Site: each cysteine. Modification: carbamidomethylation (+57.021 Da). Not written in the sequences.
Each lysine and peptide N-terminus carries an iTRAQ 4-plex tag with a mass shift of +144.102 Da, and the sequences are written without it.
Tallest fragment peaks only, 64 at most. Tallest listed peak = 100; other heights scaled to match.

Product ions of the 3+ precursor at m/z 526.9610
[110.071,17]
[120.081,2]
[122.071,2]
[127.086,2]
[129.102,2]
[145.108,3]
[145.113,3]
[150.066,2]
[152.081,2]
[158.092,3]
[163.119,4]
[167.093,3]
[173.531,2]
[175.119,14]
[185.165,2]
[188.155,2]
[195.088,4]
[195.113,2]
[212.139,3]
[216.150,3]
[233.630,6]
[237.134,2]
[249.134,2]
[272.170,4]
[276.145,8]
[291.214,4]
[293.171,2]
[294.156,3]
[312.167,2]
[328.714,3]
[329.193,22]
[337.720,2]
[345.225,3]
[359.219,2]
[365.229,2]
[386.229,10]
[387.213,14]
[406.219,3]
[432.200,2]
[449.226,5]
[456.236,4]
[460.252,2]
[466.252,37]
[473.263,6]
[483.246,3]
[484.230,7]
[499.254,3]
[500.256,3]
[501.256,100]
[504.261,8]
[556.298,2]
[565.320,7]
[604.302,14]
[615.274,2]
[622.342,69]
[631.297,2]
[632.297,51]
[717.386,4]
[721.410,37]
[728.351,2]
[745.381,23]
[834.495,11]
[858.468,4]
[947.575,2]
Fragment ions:
501.256  b4
622.342  y6
632.297  b5
721.410  y7
466.252  y4
745.381  b6
329.193  y3
110.071  imm. H
604.302  a5
175.119  y1
387.213  b3
834.495  y8
565.320  y5
484.230  b4-NH3
233.630  y4++
449.226  y4-NH3
858.468  b7
195.088  int. HG
717.386  a6
272.170  y2
167.093  int. HG-CO
294.156  int. GVH
145.108  tag ion
158.092  y1-NH3
483.246  b4-H2O
216.150  b1
312.167  y3-NH3
188.155  a1
728.351  b6-NH3
947.575  y9
359.219  a3
615.274  b5-NH3
237.134  int. VH
Suggested sequence: AGNNMLLVGVHGPR (confident)
Modifications: only the fixed ones
Precursor mass error: +1.9 ppm
Intensity explained: 83%
Protein: Filamin-A (FLNA, P21333)
Location: 2585-2598
Species: Homo sapiens
Order not fixed by the main ion series: G2-N3

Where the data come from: Source species: Homo sapiens. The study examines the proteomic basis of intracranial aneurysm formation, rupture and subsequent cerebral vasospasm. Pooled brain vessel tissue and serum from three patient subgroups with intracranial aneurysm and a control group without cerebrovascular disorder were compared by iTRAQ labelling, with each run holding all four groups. Recorded for this sample: material: brain vessel tissue; groups in itraq mix: control and three intracranial aneurysm subgroups (pooled). Proteins were proteolysed with trypsin. MS/MS on LTQ Orbitrap, fragmentation by HCD.